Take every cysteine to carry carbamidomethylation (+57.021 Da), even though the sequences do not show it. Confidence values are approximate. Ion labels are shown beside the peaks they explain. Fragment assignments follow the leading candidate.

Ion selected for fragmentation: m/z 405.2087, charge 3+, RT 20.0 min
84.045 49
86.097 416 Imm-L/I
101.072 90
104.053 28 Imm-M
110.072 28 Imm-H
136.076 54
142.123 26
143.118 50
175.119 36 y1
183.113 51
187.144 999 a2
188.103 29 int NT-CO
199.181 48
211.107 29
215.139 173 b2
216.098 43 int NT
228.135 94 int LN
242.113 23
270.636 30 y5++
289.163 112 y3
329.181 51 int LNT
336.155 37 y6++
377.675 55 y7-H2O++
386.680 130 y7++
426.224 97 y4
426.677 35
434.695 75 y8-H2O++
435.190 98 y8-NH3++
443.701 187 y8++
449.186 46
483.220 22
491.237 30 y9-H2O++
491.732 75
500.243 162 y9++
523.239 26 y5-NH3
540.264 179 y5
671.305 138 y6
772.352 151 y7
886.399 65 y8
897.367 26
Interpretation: TLLNTMNHGGR (near certain, 99%)
Modifications: none; Theoretical neutral mass: 1212.6033 Da; Bonds covered: 8 of 10; Protein match: L-threonine 3-dehydrogenase (tdh, Q7MY48); Organism: Photorhabdus laumondii

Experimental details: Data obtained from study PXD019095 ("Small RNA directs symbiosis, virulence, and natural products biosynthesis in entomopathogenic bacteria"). Species: Photorhabdus laumondii. The study examines how the Hfq-dependent small RNA ArcZ controls specialized metabolite production in entomopathogenic bacteria by base-pairing with the mRNA of the repressor HexA. Label-free proteomics of bacterial cell pellets was used alongside transcriptomics to describe the regulon. Peptides were generated by digestion with trypsin. The instrument in this experiment was Q Exactive.